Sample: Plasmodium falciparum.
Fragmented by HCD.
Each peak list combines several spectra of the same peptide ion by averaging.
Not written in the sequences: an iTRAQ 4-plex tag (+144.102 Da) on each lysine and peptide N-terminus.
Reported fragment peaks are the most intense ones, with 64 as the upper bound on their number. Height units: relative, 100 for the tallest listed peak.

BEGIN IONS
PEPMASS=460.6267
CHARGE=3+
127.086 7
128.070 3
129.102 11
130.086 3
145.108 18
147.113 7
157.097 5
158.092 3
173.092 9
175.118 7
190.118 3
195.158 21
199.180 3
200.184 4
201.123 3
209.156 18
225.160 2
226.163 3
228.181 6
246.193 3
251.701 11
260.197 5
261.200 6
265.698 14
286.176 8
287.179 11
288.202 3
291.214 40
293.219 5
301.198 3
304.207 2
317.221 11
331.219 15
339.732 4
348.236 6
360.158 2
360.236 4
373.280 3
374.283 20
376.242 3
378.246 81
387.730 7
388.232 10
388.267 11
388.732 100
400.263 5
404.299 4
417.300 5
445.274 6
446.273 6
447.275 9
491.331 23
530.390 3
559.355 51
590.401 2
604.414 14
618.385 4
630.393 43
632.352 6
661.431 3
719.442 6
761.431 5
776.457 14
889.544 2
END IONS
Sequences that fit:
1) KLMDLISK [secure]
Mods: only the fixed ones; Theoretical neutral mass: 1378.8583 Da; Intensity explained: 50%; Order not shown by the fragments: none
Peak labels:
- b4(2+), 388.732
- y2, 378.246
- y1, 291.214
- y3, 491.331
- b1(2+), 209.156
- whole tag, 145.108
- b3(2+), 331.219
- b2(2+), 265.698
- y4, 604.414
- b4, 776.457
- y5, 719.442
- b5(2+), 445.274
- y2-H2O, 360.236
- b2, 530.390
- int. IS, 201.123
- b3, 661.431
- b5, 889.544
- int. LMD, 360.158